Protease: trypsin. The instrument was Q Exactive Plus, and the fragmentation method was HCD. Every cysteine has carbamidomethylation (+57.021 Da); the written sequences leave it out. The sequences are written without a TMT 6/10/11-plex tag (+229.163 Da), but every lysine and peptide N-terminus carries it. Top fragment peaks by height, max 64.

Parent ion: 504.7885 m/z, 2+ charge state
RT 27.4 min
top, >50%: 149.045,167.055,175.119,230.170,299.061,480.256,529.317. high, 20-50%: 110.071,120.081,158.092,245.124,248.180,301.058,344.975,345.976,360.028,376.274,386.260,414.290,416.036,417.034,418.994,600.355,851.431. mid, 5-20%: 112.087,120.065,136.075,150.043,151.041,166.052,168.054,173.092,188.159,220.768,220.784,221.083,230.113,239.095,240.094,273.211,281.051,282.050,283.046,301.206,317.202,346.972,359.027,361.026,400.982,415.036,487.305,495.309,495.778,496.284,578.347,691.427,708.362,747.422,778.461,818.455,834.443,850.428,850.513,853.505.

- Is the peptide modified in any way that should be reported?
  No.

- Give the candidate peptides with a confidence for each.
  ALDAFSR (confidence 0.98)

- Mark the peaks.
  112.087 immonium R-NH3
120.081 immonium F
158.092 y1-NH3
175.119 y1
230.170 intact tag
245.124 y2-NH3
273.211 a1
301.206 b1
414.290 b2
480.256 y4
495.778 precursor-H2O^2
496.284 precursor-H2O^2 M+1
529.317 b3
600.355 b4
708.362 y6
747.422 b5

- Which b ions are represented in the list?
  b1, b2, b3, b4 and b5.

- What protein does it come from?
  Tetratricopeptide repeat-containing protein (DQK91_15365, A0A6P1ZDR7), residues 241 to 247.

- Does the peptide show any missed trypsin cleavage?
  No missed sites.